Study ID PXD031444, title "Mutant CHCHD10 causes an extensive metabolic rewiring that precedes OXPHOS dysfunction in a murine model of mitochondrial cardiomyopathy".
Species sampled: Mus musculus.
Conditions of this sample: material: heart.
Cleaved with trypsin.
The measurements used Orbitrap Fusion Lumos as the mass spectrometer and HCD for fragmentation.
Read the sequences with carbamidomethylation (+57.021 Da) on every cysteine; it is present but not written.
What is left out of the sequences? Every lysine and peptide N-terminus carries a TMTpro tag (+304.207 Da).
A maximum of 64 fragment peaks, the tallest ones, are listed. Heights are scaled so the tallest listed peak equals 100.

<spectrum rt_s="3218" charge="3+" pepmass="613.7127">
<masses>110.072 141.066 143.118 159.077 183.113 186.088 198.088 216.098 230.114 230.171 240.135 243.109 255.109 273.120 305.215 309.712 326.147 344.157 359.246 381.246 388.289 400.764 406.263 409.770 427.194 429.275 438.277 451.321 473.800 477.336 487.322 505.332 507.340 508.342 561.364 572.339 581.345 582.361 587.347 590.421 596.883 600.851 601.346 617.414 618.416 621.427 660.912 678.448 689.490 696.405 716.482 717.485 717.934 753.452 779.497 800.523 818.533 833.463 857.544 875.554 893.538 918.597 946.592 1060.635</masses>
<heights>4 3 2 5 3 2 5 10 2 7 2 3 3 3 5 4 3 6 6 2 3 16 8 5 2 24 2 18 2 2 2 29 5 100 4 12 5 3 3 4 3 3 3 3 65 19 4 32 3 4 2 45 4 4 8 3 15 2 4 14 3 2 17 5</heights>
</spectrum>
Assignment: TVIVTGANTGIGK
Estimated probability: 99%
Chemical formula: C69[13C]14H145N17[15N]4O24
Error: +2.2 ppm
Share of listed intensity explained: 75%
Bond coverage: 12 of 12
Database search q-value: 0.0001
From protein: Retinol dehydrogenase 13 (Rdh13, Q8CEE7)
Location: 40-52
Species: Mus musculus
Neutral mass: 1838.116 Da
Marked peaks:
* 141.066 = int TG-H2O
* 159.077 = int TG
* 186.088 = int AN
* 198.088 = int NT-H2O
* 216.098 = int NT
* 230.114 = int TGA
* 243.109 = int GAN
* 255.109 = int NTG-H2O
* 273.120 = int NTG
* 305.215 = tag ion
* 344.157 = int TGAN
* 381.246 = y5-H2O++
* 406.263 = b1+
* 451.321 = y1+
* 477.336 = a2+
* 487.322 = b2-H2O+
* 505.332 = b2+
* 508.342 = y2+
* 590.421 = a3+
* 618.416 = b3+
* 621.427 = y3+
* 678.448 = y4+
* 689.490 = a4+
* 717.485 = b4+
* 779.497 = y5+
* 800.523 = b5-H2O+
* 818.533 = b5+
* 857.544 = b6-H2O+
* 875.554 = b6+
* 893.538 = y6+
* 918.597 = a7+
* 946.592 = b7+
* 1060.635 = b8+